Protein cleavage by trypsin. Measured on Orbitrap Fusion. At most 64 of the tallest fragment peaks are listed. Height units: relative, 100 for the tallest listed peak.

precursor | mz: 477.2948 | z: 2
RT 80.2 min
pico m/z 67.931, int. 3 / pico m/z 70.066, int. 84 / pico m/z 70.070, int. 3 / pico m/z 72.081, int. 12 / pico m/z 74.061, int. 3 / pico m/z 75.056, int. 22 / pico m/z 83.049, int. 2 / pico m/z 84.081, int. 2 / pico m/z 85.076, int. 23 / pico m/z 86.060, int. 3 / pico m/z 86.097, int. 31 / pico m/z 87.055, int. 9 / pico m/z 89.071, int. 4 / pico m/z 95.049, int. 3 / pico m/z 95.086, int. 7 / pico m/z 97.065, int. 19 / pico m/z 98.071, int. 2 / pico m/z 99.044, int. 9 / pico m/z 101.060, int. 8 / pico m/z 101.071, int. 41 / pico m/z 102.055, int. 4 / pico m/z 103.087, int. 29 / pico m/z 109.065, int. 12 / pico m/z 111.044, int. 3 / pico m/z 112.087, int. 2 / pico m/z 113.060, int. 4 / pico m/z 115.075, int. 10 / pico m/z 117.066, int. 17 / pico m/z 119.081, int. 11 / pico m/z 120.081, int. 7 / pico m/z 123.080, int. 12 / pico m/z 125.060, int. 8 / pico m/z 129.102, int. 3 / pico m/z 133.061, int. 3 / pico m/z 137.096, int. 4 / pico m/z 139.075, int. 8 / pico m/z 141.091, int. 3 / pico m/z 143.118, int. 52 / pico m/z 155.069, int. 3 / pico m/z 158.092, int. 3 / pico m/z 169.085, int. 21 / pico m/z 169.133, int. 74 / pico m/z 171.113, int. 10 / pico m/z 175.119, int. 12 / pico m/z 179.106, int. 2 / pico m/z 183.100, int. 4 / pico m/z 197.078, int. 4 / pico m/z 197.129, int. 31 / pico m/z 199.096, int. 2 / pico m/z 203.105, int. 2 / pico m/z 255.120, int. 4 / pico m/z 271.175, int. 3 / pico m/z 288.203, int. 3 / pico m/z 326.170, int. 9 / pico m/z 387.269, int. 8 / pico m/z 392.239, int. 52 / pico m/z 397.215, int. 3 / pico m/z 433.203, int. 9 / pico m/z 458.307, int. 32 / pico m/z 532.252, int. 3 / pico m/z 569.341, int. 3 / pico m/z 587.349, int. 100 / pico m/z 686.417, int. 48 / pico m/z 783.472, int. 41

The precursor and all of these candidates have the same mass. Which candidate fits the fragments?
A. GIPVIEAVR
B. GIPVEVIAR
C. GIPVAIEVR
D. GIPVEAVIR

Selected: D, GIPVEAVIR. Looking at matched b and y ions, we get 6 for A, 7 for B, 6 for C and 9 for D.

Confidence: 0.99
Annotation: P immonium (70.07) | V immonium (72.08) | L/I immonium (86.10) | E immonium (102.06) | R-NH3 immonium (112.09) | a2 (143.12) | y1-NH3 (158.09) | internal PV-CO (169.13) | b2 (171.11) | y1 (175.12) | internal PV (197.13) | y2-NH3 (271.18) | y2 (288.20) | internal PVE (326.17) | y3 (387.27) | y7++ (392.24) | y4 (458.31) | y5-H2O (569.34) | y5 (587.35) | y6 (686.42) | y7 (783.47)